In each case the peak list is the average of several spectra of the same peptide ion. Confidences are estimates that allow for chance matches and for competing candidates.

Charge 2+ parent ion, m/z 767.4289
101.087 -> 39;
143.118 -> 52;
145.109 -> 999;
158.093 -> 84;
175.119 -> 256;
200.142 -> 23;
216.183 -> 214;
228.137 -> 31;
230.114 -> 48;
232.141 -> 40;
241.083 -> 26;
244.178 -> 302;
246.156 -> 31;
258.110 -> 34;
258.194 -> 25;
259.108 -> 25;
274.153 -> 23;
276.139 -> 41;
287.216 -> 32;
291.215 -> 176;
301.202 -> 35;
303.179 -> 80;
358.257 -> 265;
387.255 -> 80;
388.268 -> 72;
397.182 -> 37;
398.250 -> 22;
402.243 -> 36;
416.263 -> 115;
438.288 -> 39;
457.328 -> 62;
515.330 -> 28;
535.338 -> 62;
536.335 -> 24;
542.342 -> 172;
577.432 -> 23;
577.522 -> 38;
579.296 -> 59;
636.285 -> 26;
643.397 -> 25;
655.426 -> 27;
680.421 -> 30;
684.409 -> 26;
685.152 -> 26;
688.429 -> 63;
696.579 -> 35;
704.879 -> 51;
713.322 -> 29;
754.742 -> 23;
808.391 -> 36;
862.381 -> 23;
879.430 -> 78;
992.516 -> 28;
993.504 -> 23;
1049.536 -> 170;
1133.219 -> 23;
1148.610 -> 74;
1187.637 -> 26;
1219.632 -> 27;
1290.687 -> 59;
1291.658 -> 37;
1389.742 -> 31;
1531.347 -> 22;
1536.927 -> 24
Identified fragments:
145.11: cleaved tag
244.18: b1
358.26: a3
175.12: y1
216.18: a1
542.34: b5
1049.54: y9
158.09: y1-NH3
879.43: y7
1148.61: y10
579.30: y4
1290.69: y12
808.39: y6
287.22: a2
228.14: AVG internal
992.52: y8
1219.63: y11
655.43: b6
993.50: y8 M+1
Top hit: (itraq4)-VAAVGIATQFQER [99%]
Chemical formula: C65[13C]3H112N19[15N]O20
Theoretical neutral mass: 1532.8433 Da
Backbone bonds with an ion: 9 of 12
From protein: Magnesium-chelatase subunit ChlD, chloroplastic (CHLD, Q9SJE1)
Protein's organism: Arabidopsis thaliana
Order taken from the database: T8-Q9, F10-E12

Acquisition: The sample originates from Arabidopsis thaliana. For these spectra the fragmentation method was HCD.